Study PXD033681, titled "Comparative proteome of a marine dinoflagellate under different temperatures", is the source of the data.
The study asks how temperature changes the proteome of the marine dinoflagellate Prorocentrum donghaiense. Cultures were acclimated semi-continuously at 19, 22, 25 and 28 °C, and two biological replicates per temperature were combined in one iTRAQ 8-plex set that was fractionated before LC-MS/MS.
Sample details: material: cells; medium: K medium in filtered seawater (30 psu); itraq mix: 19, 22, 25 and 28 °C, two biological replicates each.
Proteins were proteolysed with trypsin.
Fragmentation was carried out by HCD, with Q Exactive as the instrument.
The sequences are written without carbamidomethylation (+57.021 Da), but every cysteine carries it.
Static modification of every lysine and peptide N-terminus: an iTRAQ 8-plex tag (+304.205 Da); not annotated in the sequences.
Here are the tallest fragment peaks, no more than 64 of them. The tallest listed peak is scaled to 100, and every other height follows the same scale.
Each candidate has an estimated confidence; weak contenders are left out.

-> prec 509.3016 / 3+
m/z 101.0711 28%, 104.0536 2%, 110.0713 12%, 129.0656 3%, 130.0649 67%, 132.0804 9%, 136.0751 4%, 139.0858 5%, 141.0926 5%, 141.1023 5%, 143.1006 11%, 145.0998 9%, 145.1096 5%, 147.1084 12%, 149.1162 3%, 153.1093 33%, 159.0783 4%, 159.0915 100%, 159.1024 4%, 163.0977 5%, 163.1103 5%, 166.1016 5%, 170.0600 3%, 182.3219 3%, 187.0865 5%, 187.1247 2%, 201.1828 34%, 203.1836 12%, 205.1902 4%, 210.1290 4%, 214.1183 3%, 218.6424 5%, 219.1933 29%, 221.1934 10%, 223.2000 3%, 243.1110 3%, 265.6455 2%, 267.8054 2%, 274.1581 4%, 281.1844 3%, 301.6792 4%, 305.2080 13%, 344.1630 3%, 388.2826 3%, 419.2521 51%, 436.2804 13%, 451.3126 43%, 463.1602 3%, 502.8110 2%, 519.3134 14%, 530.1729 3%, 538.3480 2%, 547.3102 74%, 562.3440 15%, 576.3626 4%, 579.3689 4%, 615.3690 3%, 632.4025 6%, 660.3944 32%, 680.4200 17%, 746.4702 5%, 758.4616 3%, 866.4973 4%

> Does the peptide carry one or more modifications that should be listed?
No modification to report.

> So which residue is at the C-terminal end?
Lysine, K.

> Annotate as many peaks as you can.
mz,ion
451.3126,y1 +K
579.3689,y2 +Q
680.4200,y3 +T
866.4973,y4 +W
419.2521,b1 +N
547.3102,b2 +Q
660.3944,b3 +L
562.3440,y2-NH3
519.3134,a2
632.4025,a3
101.0711,imm(Q)
159.0915,imm(W)
305.2080,whole tag

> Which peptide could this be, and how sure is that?
NQLWTQK
Certainty: 0.99
Other contenders: none in contention